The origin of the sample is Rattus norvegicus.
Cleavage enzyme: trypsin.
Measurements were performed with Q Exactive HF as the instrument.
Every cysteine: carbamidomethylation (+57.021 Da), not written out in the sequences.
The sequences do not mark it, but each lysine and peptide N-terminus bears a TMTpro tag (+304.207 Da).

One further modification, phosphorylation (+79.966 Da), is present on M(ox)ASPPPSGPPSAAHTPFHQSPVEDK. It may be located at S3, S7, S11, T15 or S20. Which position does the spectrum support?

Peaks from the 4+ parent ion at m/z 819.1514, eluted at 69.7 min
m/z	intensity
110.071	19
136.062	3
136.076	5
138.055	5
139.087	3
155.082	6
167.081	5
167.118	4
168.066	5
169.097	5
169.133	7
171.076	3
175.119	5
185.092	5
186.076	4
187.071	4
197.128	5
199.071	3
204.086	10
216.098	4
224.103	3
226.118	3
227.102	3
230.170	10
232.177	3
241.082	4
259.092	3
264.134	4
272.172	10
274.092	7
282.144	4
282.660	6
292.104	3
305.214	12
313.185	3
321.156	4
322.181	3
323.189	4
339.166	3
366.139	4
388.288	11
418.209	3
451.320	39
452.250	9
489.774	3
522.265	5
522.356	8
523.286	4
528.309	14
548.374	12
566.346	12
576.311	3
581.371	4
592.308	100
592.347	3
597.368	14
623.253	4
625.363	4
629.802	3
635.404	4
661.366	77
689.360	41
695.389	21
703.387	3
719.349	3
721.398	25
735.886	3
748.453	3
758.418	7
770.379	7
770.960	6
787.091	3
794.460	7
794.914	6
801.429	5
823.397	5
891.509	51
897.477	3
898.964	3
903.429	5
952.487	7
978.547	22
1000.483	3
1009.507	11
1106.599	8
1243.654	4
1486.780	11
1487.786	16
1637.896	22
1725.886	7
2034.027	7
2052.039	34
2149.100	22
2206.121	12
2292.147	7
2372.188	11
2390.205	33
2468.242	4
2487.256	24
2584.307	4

S3, not S7, is consistent with y20 at 2390.205, y21 at 2487.256 and y22 at 2584.307. Looking at y16 at 2052.039, y20 at 2390.205 and y21 at 2487.256, the match is with S3, not with S11. The ions y16 at 2052.039, y20 at 2390.205 and y21 at 2487.256 fit S3 and not T15. Assigned site S3: M(ox)AS(ph)PPPSGPPSAAHTPFHQSPVEDK.

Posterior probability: 99%
Fragment ions:
ion	m/z
immonium H	110.071
GP internal	155.082
PS-H2O internal	167.081
PV-CO internal	169.133
PS internal	185.092
PV internal	197.128
QS internal	216.098
PPS-H2O internal	264.134
PPS internal	282.144
cleaved tag	305.214
PPSG internal	339.166
y1	451.320
b1	452.250
y6^2	489.774
b2	523.286
y2	566.346
b3-H3PO4	592.308
b4-H3PO4	689.360
y3	695.389
y10-NH3^2	735.886
y4	794.460
y11^2	794.914
y5	891.509
y13^2	898.964
b23^3	903.429
y6	978.547
y7	1106.599
y8	1243.654
y10	1487.786
y12	1725.886
y16-H2O	2034.027
y16	2052.039
y17	2149.100
y18	2206.121
y20-H2O	2372.188
y20	2390.205
y21	2487.256
y22	2584.307